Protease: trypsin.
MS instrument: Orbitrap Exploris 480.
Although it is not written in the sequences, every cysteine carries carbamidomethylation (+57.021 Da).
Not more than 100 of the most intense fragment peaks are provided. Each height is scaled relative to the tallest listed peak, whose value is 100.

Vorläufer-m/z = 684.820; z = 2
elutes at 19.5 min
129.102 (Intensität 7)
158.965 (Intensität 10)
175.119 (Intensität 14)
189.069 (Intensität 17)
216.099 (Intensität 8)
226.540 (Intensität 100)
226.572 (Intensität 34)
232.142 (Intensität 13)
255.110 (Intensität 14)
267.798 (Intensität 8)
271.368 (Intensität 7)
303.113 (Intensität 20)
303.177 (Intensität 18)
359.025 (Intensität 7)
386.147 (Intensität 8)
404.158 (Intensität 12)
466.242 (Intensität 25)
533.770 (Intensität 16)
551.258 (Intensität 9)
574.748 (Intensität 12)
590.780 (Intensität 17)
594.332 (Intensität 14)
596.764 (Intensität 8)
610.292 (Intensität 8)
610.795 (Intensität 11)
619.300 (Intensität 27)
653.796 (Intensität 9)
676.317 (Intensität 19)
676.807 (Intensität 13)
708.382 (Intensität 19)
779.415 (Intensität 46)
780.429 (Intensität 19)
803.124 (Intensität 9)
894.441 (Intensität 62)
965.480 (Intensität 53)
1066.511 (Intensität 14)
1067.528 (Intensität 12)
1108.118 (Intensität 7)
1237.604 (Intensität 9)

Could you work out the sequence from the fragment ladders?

Precursor m/z = 684.820, charge = 2+, neutral mass = 1367.625 Da.

Reading from the C-terminal end, the y series starts at water plus a proton (19.018):
y1 175.119: +156.101 = R
y2 232.142: +57.023 = G
y3 303.177: +71.035 = A
y4 466.242: +163.065 = Y
y5 594.332: +128.090 = K
y6 708.382: +114.050 = N
y7 779.415: +71.033 = A
y8 894.441: +115.026 = D
y9 965.480: +71.039 = A
y10 1066.511: +101.031 = T
Whole peptide (MH+) minus the last y ion: 302.12 = a stretch that the mass alone does not identify

The b ladder begins at 1.007 (a proton) and is read from the N-terminus:
b2 189.069: +188.062 = a gap (could be G + M, or S + T, in either order)
b3 303.113: +114.044 = N
b4 404.158: +101.045 = T

From these steps alone: {188.062}NTADANKYAGR.

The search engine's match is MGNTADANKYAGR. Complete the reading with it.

188.062 = MG (calculated 188.062)
Calculated mass 1367.625 Da; observed 1367.625 Da.

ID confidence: 99%
Matched peaks: 894.441 -> y8 | 965.480 -> y9 | 779.415 -> y7 | 619.300 -> y12²⁺ | 466.242 -> y4 | 303.113 -> b3 | 708.382 -> y6 | 676.317 -> parent-NH3²⁺ | 303.177 -> y3 | 590.780 -> y11²⁺ | 189.069 -> b2 | 533.770 -> y10²⁺ | 175.119 -> y1 | 594.332 -> y5 | 1066.511 -> y10 | 232.142 -> y2 | 404.158 -> b4 | 610.795 -> y12-NH3²⁺ | 1237.604 -> y12 | 386.147 -> b4-H2O | 216.099 -> int. NT | 610.292 -> y12-H2O²⁺